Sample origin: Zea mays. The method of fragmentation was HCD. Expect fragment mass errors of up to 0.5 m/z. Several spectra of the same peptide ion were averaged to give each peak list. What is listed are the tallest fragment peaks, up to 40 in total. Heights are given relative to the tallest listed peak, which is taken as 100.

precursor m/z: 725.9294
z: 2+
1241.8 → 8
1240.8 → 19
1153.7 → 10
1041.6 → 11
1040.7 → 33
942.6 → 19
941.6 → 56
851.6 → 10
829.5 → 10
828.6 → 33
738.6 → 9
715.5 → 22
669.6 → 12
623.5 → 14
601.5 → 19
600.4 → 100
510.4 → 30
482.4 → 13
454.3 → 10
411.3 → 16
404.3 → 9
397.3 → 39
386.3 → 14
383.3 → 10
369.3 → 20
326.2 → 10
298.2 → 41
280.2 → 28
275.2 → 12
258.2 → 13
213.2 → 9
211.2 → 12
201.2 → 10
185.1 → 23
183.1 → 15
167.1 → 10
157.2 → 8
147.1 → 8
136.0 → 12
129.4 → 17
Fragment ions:
mz,ion
147.1,y1+ +K
275.2,y2+ +Q
404.3,y3+ +E
600.4,y5+ +PV
715.5,y6+ +D
828.6,y7+ +I
941.6,y8+ +I
1040.7,y9+ +V
1153.7,y10+ +L
1240.8,y11+ +S
669.6,y12++ +P
211.2,b2+ +IP
298.2,b3+ +S
411.3,b4+ +L
510.4,b5+ +V
623.5,b6+ +I
851.6,b8+ +ID
258.2,y2-NH3+
386.3,y3-H2O+
280.2,b3-H2O+
183.1,a2+
383.3,a4+
482.4,a5+
601.5,y5+ iso1
829.5,y7+ iso1
942.6,y8+ iso1
1041.6,y9+ iso1
1241.8,y11+ iso1
Rank 1: IPSLVIIDPVEQK (prob. 99%)
Modifications: none | Share of listed intensity explained: 77% | Bond coverage: 11 of 12